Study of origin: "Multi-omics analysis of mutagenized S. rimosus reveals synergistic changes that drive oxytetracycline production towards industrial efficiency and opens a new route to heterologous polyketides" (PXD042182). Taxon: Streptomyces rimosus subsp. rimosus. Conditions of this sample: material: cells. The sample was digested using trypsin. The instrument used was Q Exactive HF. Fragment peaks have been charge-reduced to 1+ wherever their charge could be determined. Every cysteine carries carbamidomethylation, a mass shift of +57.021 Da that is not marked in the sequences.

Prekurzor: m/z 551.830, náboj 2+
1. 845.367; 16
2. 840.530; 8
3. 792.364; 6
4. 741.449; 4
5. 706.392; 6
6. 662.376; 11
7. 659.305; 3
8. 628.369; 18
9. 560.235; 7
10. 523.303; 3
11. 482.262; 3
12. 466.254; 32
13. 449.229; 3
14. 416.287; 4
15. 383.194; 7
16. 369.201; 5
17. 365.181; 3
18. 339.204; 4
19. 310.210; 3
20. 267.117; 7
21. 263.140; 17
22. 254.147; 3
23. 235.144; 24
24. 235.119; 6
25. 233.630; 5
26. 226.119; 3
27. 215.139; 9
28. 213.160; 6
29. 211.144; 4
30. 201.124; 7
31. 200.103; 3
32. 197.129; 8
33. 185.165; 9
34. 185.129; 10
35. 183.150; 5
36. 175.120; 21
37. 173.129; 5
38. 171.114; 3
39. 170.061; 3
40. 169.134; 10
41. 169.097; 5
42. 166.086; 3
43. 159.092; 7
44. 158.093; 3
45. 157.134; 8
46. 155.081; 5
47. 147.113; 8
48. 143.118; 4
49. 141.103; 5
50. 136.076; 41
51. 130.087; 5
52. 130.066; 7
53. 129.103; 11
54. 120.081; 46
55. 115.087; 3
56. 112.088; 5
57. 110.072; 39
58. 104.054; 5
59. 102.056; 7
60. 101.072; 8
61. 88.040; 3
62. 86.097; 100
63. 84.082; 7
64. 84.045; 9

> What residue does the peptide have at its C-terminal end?
Lysine (K)

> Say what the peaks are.
147.113	y1 +K
416.287	y4 +GLV
628.369	y6 +PD
741.449	y7 +L
840.530	y8 +V
263.140	b2 +YV
129.103	y1-H2O
130.087	y1-NH3
235.144	a2
310.210	int. VLP
383.194	int. LPDG
482.262	int. PDGLV
84.082	imm(K-NH3)
86.097	imm(L/I)
88.040	imm(D)
136.076	imm(Y)

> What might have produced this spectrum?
{"YVVLPDGLVK": "firm, 99%"}

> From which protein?
ESX-1 secretion system protein eccB1 (eccB1, A0ABY3YZ22), residues 308 to 317.

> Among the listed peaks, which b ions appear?
b2.